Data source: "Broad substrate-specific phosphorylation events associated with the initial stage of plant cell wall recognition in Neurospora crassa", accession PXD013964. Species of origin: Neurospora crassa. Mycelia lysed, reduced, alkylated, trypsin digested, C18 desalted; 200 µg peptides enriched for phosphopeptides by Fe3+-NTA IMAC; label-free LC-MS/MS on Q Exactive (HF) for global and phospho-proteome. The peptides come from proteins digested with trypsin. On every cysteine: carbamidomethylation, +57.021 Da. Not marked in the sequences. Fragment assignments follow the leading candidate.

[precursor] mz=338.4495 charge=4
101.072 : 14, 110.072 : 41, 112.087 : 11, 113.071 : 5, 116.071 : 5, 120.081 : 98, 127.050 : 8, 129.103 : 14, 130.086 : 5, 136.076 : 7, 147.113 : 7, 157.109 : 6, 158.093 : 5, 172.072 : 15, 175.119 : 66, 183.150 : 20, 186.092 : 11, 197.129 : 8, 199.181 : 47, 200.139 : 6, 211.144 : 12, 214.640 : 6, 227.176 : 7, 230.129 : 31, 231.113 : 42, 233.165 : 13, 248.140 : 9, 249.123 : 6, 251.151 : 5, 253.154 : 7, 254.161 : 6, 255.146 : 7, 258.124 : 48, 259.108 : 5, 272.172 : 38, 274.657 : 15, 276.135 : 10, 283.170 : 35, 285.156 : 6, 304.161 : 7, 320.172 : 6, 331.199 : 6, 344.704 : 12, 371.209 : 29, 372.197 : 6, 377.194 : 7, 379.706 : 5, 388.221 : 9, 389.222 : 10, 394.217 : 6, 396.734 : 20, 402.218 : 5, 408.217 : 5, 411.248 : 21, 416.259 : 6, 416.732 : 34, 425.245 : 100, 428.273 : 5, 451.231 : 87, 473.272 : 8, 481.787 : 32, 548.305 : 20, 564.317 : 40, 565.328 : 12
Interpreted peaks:
ion	m/z
y1 +R	175.12
y2 +P	272.17
y3 +R	428.27
y3²⁺	214.64
y4 +H	565.33
y4²⁺	283.17
y6²⁺ +NL	396.73
y7²⁺ +G	425.25
y8²⁺ +L	481.79
b2 +QF	276.14
b3 +L	389.22
y1-H2O	157.11
y1-NH3	158.09
y2-H2O	254.16
y2-NH3	255.15
y3-NH3	411.25
y4-NH3	548.31
y4-NH3²⁺	274.66
y5-NH3²⁺	331.20
y6-NH3²⁺	388.22
y7-NH3²⁺	416.73
y8-NH3²⁺	473.27
b2-H2O	258.12
b2-NH3	259.11
b3-H2O	371.21
a1	101.07
a2	248.14
int(GN)	172.07
int(LL-CO)	199.18
int(LL)	227.18
int(LH)	251.15
int(LGN)	285.16
imm. H	110.07
imm. R-NH3	112.09
imm. F	120.08
Candidate peptides:
1. QFLLGNLHRPR (very high)
Elemental formula: C61H99N21O14
Matched intensity: 67%
Bond coverage: 8 of 10
From protein: Mitochondrial hydrolase (NCU01454, A3RNH6)
Position in protein: 237-247